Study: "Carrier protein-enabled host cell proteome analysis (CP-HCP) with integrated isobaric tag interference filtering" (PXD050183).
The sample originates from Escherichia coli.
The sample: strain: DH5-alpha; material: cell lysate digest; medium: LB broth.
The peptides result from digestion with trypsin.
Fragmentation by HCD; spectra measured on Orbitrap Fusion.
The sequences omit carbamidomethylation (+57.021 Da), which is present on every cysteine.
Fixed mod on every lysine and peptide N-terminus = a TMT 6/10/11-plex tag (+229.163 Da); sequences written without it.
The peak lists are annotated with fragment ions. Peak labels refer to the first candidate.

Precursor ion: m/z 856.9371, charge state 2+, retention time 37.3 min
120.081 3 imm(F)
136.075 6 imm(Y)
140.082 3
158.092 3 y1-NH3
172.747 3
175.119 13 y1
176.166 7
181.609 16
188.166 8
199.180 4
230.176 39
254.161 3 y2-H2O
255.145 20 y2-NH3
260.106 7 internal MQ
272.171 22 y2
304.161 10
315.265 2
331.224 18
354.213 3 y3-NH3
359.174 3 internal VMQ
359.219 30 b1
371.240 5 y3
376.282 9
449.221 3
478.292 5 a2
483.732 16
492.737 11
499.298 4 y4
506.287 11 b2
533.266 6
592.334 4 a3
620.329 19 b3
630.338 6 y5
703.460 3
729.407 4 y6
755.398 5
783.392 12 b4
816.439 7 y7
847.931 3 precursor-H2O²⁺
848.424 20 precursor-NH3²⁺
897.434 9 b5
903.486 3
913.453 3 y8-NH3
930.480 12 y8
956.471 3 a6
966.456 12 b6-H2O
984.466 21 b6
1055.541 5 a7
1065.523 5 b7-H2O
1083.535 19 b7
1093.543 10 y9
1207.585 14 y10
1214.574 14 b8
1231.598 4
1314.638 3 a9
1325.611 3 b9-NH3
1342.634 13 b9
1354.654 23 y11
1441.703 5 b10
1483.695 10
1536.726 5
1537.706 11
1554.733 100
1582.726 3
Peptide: EFNYNSVMQVPR
Chance of being right: 99%
Close rivals: none
Modifications: only the fixed ones; Calculated mass: 1711.8555 Da; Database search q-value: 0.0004; Species: Escherichia coli; Order taken from the database: none